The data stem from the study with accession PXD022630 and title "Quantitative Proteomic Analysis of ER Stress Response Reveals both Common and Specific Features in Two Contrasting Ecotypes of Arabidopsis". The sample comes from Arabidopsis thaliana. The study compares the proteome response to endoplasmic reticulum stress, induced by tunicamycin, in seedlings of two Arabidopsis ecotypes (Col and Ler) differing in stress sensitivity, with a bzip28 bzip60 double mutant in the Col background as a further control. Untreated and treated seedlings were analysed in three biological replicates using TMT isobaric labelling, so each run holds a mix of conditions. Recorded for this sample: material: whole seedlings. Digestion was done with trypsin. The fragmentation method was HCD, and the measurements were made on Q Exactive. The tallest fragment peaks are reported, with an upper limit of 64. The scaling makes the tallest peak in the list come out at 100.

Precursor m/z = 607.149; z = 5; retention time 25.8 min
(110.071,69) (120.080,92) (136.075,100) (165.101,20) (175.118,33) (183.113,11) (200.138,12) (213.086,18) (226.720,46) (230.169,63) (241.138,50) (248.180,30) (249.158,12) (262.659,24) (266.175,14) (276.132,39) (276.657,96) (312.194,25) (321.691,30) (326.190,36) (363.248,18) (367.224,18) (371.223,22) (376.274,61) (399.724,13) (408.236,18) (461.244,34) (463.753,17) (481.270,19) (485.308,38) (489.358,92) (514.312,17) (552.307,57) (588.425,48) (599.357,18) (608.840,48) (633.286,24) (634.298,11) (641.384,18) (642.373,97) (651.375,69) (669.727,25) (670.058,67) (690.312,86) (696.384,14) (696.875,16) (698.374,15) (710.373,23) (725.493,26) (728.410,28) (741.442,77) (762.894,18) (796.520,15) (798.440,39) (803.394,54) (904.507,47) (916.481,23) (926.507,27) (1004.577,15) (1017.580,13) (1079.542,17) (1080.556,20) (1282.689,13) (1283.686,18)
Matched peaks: immonium H 110.071 | immonium F 120.080 | internal-PD 213.086 | intact tag 230.169 | b2²⁺ 241.138 | y5³⁺ 266.175 | internal-FQ 276.132 | b3²⁺ 276.657 | b4²⁺ 326.190 | y4²⁺ 363.248 | b1 367.224 | y1 376.274 | b5²⁺ 399.724 | b6²⁺ 463.753 | b2 481.270 | y2 489.358 | b3 552.307 | y3 588.425 | internal-K(tmt)PEG 641.384 | b4 651.375 | y15³⁺ 669.727 | internal-PDASK(tmt) 728.410 | y5 796.520 | b5 798.440 | b6 926.507
Best match: (tmt)-HNAVFQVPDASK(tmt)PEGTVAHVLK(tmt)
Confidence: 99%
Modified residues: a TMT 6/10/11-plex tag on the N-terminus, a TMT 6/10/11-plex tag on K12 and a TMT 6/10/11-plex tag on K22
Formula: C129[13C]12H226N33[15N]3O37
Calculated mass: 3030.7223 Da
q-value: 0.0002
Neutral mass: 3030.709 Da
Probable co-eluting peptide: (tmt)-GINQVYIIGGDGTQR, charge 3, m/z 607.33; its peaks: y1 175.118 | y4 461.244 | b3 514.312 | y6 633.286 | b4 642.373 | y7 690.312 | b5 741.442 | y8 803.394 | b6 904.507 | y9 916.481 | b7 1017.580 | y10 1079.542